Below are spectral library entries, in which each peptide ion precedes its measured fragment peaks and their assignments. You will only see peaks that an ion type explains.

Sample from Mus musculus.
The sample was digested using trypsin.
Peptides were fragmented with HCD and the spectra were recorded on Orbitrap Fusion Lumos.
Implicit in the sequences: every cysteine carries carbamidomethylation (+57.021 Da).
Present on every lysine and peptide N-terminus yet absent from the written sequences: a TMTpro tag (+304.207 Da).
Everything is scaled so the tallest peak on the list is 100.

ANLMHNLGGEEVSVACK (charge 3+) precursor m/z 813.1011
110.071:51 <imm. H>
252.110:14 <int. HN>
305.215:12 <tag ion>
376.252:9 <b1>
436.244:52 <b5 2+>
451.321:33 <y1>
490.296:28 <b2>
493.265:95 <b6 2+>
549.807:27 <b7 2+>
569.806:5 <b8-NH3 2+>
575.385:12 <a3>
578.318:17 <b8 2+>
598.317:5 <b9-NH3 2+>
603.380:60 <b3>
606.829:15 <b9 2+>
611.352:47 <y2>
662.839:9 <b10-NH3 2+>
671.351:31 <b10 2+>
682.389:68 <y3>
706.427:11 <a4>
727.359:10 <b11-NH3 2+>
734.421:100 <b4>
735.872:37 <b11 2+>
781.458:18 <y4>
785.400:7 <b12 2+>
785.908:8 <b12 2+ isotope>
819.916:18 <b13-H2O 2+>
843.486:8 <a5>
868.490:44 <y5>
871.480:18 <b5>
967.561:12 <y6>
985.524:10 <b6>
1096.605:6 <y7>
1339.688:10 <y10>
Probability: 99%